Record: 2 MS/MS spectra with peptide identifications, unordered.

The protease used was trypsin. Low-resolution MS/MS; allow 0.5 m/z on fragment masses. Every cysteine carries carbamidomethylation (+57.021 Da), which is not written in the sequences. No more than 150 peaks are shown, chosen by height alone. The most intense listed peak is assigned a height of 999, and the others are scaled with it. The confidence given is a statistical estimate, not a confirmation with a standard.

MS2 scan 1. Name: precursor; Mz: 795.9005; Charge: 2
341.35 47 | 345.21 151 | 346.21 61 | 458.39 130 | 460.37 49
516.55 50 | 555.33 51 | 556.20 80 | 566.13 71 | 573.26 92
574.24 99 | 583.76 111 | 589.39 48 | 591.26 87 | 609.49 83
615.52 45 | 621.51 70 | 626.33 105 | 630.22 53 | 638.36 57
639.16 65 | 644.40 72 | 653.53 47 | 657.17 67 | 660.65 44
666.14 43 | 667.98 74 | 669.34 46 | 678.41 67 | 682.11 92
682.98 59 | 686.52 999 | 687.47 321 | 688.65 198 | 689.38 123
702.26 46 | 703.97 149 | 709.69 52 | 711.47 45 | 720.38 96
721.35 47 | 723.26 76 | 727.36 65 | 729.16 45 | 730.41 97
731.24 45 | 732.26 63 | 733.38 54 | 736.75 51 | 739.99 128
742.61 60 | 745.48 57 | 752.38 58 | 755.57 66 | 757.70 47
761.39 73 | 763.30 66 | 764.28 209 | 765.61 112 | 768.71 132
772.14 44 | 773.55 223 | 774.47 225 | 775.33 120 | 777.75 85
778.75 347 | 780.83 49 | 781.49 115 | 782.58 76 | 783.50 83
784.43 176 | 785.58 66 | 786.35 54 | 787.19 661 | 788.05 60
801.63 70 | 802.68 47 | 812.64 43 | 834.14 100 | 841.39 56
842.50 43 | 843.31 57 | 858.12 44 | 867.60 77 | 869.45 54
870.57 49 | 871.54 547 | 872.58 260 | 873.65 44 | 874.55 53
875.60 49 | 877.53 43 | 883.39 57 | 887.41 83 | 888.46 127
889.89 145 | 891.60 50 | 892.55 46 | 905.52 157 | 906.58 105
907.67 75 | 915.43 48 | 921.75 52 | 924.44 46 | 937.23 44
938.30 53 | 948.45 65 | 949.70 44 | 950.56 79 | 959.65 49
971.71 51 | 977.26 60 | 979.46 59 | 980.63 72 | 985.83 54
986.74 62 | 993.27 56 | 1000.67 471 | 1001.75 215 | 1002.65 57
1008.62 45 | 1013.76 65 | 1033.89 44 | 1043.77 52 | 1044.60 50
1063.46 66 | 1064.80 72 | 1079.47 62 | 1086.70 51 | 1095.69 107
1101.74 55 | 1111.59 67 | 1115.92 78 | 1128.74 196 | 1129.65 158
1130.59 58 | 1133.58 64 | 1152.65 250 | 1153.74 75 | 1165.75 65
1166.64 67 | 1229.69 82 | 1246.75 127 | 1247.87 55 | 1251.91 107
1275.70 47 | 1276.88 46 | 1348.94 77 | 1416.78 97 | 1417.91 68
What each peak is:
  345.21 y3 +GLR
  458.39 y4 +L
  589.39 y5 +M
  686.52 y6 +P
  871.54 y8 +AN
  1000.67 y9 +E
  1128.74 y10 +Q
  682.11 y12^2+ +SF
  591.26 b5
  720.38 b6 +E
  905.52 b8 +AN
  1133.58 b10 +PM
  1246.75 b11 +L
  1416.78 b13 +GL
  783.50 y7-NH3
  773.55 b7-H2O
  774.47 b7-NH3
  887.41 b8-H2O
  888.46 b8-NH3
  1229.69 b11-NH3
  787.19 prec-H2O^2+
  687.47 y6 M+1
  721.35 b6 M+1
  775.33 b7-NH3 M+1
  872.58 y8 M+1
  906.58 b8 M+1
  1001.75 y9 M+1
  1129.65 y10 M+1
  1247.87 b11 M+1
  1417.91 b13 M+1
Ranking: {"LDSFQEANPMLGLR": 0.99}
Formula: C69H111N19O22S
Mass error: -0.5 ppm
Explained intensity: 41%
Bonds covered: 9 of 13

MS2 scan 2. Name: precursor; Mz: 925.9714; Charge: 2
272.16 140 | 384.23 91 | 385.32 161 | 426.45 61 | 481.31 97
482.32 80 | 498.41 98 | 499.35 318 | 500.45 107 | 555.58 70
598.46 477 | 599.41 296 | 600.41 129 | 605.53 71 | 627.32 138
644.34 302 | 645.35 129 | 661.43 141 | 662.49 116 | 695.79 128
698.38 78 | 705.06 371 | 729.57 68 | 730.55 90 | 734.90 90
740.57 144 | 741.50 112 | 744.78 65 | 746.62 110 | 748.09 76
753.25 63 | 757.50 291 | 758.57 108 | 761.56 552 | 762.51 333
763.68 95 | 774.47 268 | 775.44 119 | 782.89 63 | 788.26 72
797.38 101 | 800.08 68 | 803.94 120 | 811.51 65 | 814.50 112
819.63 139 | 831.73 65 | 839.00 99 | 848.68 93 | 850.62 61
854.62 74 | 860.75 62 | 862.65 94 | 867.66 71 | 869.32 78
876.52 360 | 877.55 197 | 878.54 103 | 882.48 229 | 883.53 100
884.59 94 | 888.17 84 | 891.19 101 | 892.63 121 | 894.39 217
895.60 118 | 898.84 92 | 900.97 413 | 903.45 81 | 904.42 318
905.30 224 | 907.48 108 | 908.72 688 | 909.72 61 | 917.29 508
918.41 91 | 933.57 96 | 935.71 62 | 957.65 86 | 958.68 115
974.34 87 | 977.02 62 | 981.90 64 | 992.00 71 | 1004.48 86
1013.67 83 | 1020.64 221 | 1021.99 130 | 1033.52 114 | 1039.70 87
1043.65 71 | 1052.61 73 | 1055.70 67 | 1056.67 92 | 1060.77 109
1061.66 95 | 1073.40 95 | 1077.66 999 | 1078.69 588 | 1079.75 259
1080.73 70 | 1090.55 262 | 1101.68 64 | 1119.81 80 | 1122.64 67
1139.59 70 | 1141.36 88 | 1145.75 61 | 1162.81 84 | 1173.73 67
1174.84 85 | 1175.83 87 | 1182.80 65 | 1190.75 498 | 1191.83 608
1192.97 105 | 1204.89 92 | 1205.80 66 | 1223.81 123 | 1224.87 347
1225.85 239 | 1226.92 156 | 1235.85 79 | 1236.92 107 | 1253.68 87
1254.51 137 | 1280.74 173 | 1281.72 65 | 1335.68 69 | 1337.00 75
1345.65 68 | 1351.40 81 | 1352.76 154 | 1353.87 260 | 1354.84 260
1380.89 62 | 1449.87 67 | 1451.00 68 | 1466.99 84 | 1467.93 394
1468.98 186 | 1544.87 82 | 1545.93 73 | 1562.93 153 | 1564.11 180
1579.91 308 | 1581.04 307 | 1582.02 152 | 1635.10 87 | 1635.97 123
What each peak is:
  272.16 y2 +PR
  385.32 y3 +I
  499.35 y4 +N
  598.46 y5 +V
  761.56 y6 +Y
  876.52 y7 +D
  933.57 y8 +G
  1020.64 y9 +S
  1077.66 y10 +G
  1190.75 y11 +L
  1353.87 y12 +Y
  1467.93 y13 +N
  384.23 b4
  498.41 b5 +N
  661.43 b6 +Y
  774.47 b7 +L
  831.73 b8 +G
  1090.55 b11 +SGD
  1253.68 b12 +Y
  1352.76 b13 +V
  1466.99 b14 +N
  1579.91 b15 +I
  1173.73 y11-NH3
  644.34 b6-NH3
  757.50 b7-NH3
  814.50 b8-NH3
  957.65 b10-H2O
  1235.85 b12-H2O
  1562.93 b15-NH3
  746.62 a7
  481.31 b5-NH3 or y4-H2O
  917.29 prec-H2O^2+
  500.45 y4 M+1
  645.35 b6-NH3 M+1
  758.57 b7-NH3 M+1
  762.51 y6 M+1
  775.44 b7 M+1
  877.55 y7 M+1
  1078.69 y10 M+1
  1354.84 y12 M+1
  1468.98 y13 M+1
  1564.11 b15-NH3 M+1
  1581.04 b15 M+1
Ranking: {"IGNVNYLGSGDYVNIPR": 0.99}
Formula: C82H127N23O26
Mass error: -2.2 ppm
Explained intensity: 45%
Bonds covered: 12 of 16